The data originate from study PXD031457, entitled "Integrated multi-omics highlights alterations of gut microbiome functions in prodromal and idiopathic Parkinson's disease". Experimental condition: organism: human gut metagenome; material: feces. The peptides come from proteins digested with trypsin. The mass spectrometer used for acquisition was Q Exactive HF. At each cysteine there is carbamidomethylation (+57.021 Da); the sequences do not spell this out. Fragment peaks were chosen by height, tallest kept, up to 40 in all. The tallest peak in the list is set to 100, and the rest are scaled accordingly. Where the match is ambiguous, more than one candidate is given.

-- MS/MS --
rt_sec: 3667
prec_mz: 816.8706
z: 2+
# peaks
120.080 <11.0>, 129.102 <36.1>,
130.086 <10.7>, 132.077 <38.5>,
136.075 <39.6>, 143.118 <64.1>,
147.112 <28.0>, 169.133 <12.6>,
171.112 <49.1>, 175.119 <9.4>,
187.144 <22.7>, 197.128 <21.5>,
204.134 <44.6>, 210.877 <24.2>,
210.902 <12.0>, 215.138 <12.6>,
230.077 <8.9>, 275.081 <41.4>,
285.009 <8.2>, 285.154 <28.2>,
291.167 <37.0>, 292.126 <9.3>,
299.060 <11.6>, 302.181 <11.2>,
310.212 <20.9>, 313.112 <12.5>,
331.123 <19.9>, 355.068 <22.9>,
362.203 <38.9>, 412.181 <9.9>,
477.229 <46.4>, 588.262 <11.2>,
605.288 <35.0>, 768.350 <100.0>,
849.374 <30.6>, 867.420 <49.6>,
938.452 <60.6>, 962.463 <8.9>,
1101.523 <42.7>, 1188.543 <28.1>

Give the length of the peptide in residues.
Its length is 15 residues.

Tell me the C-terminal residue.
Lysine (K)

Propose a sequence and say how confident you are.
GLNCSYAVYQDASGK - confident

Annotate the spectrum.
y(1)-18 at 129.102, y(1)-17 at 130.086, imm(Y) at 136.075, a(2) at 143.118, y(1) at 147.112, b(2) at 171.112, y(2) at 204.134, internal-NC at 275.081, b(3) at 285.154, y(3) at 291.167, internal-YQ at 292.126, internal-DASG at 331.123, y(4) at 362.203, y(5) at 477.229, y(6)-17 at 588.262, y(6) at 605.288, y(7) at 768.350, y(8) at 867.420, y(9) at 938.452, y(10) at 1101.523, y(11) at 1188.543

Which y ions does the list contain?
y1, y2, y3, y4, y5, y6, y7, y8, y9, y10 and y11.

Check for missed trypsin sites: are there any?
Zero.